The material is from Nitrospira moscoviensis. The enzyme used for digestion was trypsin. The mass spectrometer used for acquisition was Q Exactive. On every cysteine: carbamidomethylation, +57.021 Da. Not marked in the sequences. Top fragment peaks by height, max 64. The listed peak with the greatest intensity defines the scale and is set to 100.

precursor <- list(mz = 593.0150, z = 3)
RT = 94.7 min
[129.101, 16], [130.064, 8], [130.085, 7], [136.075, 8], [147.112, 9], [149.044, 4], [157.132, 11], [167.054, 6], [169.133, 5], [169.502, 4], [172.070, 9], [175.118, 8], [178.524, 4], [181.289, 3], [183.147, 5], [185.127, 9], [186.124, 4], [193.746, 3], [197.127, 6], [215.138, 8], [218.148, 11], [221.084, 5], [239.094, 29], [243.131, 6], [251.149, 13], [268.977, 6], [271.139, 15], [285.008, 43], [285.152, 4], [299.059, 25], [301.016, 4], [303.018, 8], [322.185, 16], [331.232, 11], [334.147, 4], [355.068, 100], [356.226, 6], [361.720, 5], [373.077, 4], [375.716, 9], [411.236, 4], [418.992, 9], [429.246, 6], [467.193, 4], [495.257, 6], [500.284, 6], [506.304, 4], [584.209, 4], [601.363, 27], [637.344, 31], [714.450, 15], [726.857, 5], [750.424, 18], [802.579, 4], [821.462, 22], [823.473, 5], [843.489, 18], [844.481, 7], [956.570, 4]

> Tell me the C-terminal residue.
K, that is, lysine.

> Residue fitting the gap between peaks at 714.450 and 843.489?
Delta = 129.039; match: glutamate (E) (residue mass 129.043).

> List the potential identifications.
1) LHAPAFLALEIGNVLAK (prob. 99%)

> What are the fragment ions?
147.112 = y1, 218.148 = y2, 331.232 = y3, 601.363 = y6, 714.450 = y7, 843.489 = y8, 956.570 = y9, 251.149 = b2, 322.185 = b3, 637.344 = b6, 750.424 = b7, 375.716 = b7++, 821.462 = b8, 411.236 = b8++, 129.101 = y1-H2O, 130.085 = y1-NH3, 823.473 = y16-H2O++, 271.139 = int GNV, 285.152 = int IGN, 429.246 = int PAFL, 500.284 = int PAFLA

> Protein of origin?
Ribonuclease VapC (vapC, A0A0K2GE12), residues 34 to 50.

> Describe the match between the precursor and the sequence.
Theory gives m/z 593.0172; the error is then -3.7 ppm.

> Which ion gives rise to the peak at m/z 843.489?
That peak, m/z 843.489, is y8: the last 8 residues (EIGNVLAK), charge 1+.

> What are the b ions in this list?
b2, b3, b6, b7 and b8.